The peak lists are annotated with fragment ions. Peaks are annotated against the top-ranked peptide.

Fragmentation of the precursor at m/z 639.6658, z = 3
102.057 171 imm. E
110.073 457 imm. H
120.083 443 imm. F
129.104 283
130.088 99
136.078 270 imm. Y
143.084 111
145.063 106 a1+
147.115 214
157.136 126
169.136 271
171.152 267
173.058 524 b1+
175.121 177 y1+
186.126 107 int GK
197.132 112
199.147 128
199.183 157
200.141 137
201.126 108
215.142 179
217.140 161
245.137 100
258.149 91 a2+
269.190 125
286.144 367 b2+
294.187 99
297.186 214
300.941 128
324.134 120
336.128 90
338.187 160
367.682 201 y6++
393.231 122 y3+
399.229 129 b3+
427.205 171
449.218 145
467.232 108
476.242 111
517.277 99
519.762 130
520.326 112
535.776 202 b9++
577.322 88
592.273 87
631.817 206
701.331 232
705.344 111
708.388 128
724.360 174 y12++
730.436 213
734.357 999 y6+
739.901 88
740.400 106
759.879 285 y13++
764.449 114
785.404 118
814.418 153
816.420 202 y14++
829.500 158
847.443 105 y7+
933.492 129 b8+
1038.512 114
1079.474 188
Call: (carb)-EILAGKYDHLPEDAFR
Conf.: high, 90%
Lower-ranked matches: none in contention
Modifications: carbamylation on the N-terminus
Chemical formula: C86H129N23O27
Calculated monoisotopic mass: 1915.9428 Da
Share of listed intensity explained: 45%
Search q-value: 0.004
From protein: ATP synthase subunit beta (atpD, A0A2X0QPK8)
Residues: 442-457
Protein's organism: Brochothrix thermosphacta
Stretches of unproven order: G5-D8, P11-D13, A14-F15

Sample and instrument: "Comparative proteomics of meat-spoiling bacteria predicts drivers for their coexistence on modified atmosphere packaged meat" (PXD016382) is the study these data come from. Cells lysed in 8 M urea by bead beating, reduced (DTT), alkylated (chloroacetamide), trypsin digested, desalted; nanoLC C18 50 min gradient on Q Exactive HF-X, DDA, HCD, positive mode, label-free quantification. Experimental condition: material: bacterial cells; medium: meat simulation medium; time: exponential growth phase. The digestion used trypsin. Data were collected with HCD fragmentation on Q Exactive HF-X.